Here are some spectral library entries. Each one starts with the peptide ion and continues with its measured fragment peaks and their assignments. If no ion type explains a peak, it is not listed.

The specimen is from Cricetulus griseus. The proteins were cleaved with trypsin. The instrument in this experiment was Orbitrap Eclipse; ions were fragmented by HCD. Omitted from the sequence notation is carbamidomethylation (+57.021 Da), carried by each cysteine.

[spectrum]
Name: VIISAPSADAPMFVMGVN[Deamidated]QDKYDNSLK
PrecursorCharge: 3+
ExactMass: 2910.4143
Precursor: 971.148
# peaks
213.159 (62) [b2]
326.245 (14) [b3]
371.155 (18) [int PSAD]
395.263 (13) [b4-H2O]
413.276 (7) [b4]
442.192 (16) [int PSADA]
461.272 (11) [y4]
466.301 (14) [b5-H2O]
576.302 (6) [y5]
739.360 (6) [y6]
867.449 (7) [y7]
993.962 (27) [y17++]
1029.492 (20) [y18++]
1087.009 (15) [y19++]
1110.536 (7) [y9]
1122.537 (9) [y20++]
1166.026 (8) [y21++]
1205.542 (8) [y22-H2O++]
1214.567 (100) [y22++]
1225.552 (15) [y10]
1250.091 (8) [y23++]
1293.598 (17) [y24++]
1350.142 (8) [y25++]
1381.669 (23) [y12]
1512.708 (22) [y13]
1611.759 (10) [y14]
1758.856 (7) [y15]
1986.927 (26) [y17]
Confidence: 95%

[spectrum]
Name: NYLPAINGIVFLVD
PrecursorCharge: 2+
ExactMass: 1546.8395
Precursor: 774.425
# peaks
169.097 (9) [int PA]
185.165 (14) [int IV-CO]
213.160 (13) [int IV]
233.113 (48) [y2]
233.163 (13) [int FL-CO]
247.145 (7) [int VF]
250.118 (78) [a2]
261.159 (20) [int FL]
278.113 (83) [b2]
282.181 (18) [int LPA]
285.157 (8) [int ING]
360.228 (15) [int IVF]
373.189 (11) [b3-H2O]
374.172 (10) [b3-NH3]
384.226 (7) [int NGIV]
391.197 (100) [b3]
453.245 (15) [int PAING]
531.291 (7) [a5]
559.287 (10) [b5]
566.330 (42) [int PAINGI]
644.378 (17) [a6]
672.369 (10) [b6]
843.433 (13) [b8]
939.489 (8) [b9-NH3]
956.514 (20) [b9]
1055.583 (19) [b10]
1202.659 (10) [b11]
Confidence: 99%

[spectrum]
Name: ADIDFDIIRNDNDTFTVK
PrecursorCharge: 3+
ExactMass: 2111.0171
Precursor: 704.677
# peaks
159.076 (16) [a2]
187.071 (27) [b2]
246.181 (15) [y2]
300.155 (9) [b3]
344.144 (7) [int DID]
347.228 (9) [y3]
378.132 (6) [int DFD]
415.185 (9) [b4]
595.344 (9) [y5]
605.298 (12) [y10++]
661.835 (14) [y11++]
718.378 (18) [y12++]
775.894 (31) [y13++]
849.429 (54) [y14++]
897.944 (6) [y15-H2O++]
906.941 (100) [y15++]
963.485 (30) [y16++]
963.984 (41) [y16++ isotope]
1021.002 (14) [y17++]
Confidence: 99%